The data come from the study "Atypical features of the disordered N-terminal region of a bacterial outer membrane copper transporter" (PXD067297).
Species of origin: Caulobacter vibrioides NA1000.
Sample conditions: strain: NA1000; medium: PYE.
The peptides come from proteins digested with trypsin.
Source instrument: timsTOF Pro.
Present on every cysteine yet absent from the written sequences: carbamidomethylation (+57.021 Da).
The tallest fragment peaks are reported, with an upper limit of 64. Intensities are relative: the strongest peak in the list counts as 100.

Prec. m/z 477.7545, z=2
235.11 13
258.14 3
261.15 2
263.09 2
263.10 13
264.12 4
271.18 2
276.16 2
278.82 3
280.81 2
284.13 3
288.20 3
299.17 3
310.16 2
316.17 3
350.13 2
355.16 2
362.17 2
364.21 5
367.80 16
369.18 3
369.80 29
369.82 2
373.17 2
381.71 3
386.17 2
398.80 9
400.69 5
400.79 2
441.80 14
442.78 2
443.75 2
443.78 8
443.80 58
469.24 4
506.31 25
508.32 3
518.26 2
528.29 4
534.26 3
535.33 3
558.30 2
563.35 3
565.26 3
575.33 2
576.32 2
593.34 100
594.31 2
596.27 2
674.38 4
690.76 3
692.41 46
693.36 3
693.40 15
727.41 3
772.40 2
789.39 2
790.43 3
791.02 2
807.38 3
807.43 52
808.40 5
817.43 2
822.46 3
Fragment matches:
288.20  y2
506.31  y4
593.34  y5
692.41  y6
807.43  y7
263.10  b2
362.17  b3
271.18  y2-17
575.33  y5-18
576.32  y5-17
235.11  a2
469.24  p-17^2
258.14  VSA internal
373.17  DVSA internal
Rank 1: FDVSAFIR (prob. 99%)
Chemical formula: C45H67N11O12
Bonds covered: 5 of 7
Protein's organism: Caulobacter vibrioides